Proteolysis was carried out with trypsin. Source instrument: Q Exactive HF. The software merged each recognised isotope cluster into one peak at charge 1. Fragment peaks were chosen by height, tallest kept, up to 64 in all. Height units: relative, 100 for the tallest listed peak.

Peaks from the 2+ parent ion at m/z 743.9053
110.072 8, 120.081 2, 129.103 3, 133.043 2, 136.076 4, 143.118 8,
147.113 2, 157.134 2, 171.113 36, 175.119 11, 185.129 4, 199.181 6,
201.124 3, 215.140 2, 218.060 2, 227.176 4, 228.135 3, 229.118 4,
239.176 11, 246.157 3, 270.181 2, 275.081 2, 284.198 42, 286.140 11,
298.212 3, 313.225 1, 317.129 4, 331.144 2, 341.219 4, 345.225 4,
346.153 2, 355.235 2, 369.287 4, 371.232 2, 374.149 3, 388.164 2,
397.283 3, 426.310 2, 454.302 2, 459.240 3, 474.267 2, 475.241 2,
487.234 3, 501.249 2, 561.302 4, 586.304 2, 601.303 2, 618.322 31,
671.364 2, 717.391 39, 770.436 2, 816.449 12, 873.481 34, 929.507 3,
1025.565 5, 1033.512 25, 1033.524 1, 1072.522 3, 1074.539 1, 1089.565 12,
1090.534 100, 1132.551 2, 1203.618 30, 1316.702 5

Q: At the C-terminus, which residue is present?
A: Arginine, R.

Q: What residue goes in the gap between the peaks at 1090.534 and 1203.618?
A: A gap of 113.084 fits leucine or isoleucine (L/I), residue mass 113.084.

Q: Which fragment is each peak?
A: 175.119 y1 +R | 246.157 y2 +A | 345.225 y3 +V | 474.267 y4 +E | 561.302 y5 +S | 618.322 y6 +G | 717.391 y7 +V | 873.481 y9 +GV | 1033.512 y10 +C(cam) | 1090.534 y11 +G | 1203.618 y12 +L | 1316.702 y13 +L | 171.113 b2 +VA | 284.198 b3 +L | 397.283 b4 +L | 454.302 b5 +G | 1072.522 y11-H2O | 143.118 a2 | 369.287 a4 | 426.310 a5 | 157.134 internal-AL-CO | 185.129 internal-AL | 199.181 internal-LL-CO | 201.124 internal-EV-CO | 218.060 internal-GC(cam) | 227.176 internal-LL | 229.118 internal-EV | 275.081 internal-GC(cam)G | 298.212 internal-ALL | 317.129 internal-C(cam)GV | 331.144 internal-LGC(cam) | 355.235 internal-ALLG | 374.149 internal-GC(cam)GV | 388.164 internal-LGC(cam)G | 133.043 C(cam) immonium

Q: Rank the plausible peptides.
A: VALLGC(cam)GVVGSEVAR
Probability correct: 0.99
Could also be: none found

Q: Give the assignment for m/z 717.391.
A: m/z 717.391 is labelled y7, which refers to the last 7 residues (VGSEVAR), charge 1+.

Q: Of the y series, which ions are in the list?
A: y1, y2, y3, y4, y5, y6, y7, y9, y10, y11, y12 and y13.

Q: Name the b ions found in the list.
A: b2, b3, b4 and b5.